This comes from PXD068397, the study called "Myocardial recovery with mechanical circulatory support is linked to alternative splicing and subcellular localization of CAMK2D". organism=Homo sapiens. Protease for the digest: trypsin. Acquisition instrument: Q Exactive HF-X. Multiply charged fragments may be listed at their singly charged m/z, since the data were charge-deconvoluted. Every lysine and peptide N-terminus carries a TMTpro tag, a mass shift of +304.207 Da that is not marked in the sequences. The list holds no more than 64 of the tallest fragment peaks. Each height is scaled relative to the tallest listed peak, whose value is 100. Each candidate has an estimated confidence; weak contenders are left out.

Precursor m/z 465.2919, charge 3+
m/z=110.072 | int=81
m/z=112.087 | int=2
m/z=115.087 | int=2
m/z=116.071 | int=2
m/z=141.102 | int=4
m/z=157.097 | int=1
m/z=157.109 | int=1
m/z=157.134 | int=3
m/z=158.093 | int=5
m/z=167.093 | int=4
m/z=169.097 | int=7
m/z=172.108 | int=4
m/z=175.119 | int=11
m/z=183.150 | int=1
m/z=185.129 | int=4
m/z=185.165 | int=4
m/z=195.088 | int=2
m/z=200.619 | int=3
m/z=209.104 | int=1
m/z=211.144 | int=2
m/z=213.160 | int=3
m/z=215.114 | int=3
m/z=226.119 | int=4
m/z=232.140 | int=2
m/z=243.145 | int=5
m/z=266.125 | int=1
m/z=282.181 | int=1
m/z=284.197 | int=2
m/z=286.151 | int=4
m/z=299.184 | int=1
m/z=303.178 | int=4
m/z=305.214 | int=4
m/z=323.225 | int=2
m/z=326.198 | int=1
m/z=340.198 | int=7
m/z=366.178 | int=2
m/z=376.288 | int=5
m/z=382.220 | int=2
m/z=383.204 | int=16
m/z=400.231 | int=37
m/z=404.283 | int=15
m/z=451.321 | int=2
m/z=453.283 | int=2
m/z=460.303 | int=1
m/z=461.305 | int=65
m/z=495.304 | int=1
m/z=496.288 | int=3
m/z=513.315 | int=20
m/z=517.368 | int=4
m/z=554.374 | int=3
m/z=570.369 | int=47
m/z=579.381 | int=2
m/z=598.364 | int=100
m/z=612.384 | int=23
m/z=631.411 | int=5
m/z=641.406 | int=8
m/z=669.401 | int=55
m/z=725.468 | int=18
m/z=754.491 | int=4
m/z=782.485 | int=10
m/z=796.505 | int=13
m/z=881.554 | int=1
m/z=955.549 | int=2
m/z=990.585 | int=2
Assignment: VGHALVLPAGR
Confidence: 0.99
Formula: C57[13C]7H109N17[15N]2O15
Calculated mass: 1392.8526 Da
Precursor error: +0.9 ppm
Observed mass: 1392.854 Da
Cleavage: one end was not made by the enzyme
Order not fixed by the main ion series: none
Annotated peaks:
Imm-H	110.072
Imm-R-NH3	112.087
int(PA-CO)	141.102
y1-H2O	157.109
int(AL-CO)	157.134
y1-NH3	158.093
int(GH-CO)	167.093
int(PA)	169.097
y1	175.119
int(LP-CO)	183.150
int(AL)	185.129
int(LV-CO)	185.165
int(GH)	195.088
y4^2	200.619
int(HA)	209.104
int(LP)	211.144
int(LV)	213.160
y2-NH3	215.114
int(PAG)	226.119
y2	232.140
int(GHA)	266.125
int(LPA)	282.181
int(ALV)	284.197
y3-NH3	286.151
y3	303.178
whole tag	305.214
b4-H2O^2	326.198
a1	376.288
y4-H2O	382.220
y4-NH3	383.204
y4	400.231
b1	404.283
b2	461.305
y5-NH3	496.288
y5	513.315
a3	570.369
b3	598.364
y6	612.384
a4	641.406
b4	669.401
y7	725.468
a5	754.491
b5	782.485
y8	796.505
b6	881.554
y10	990.585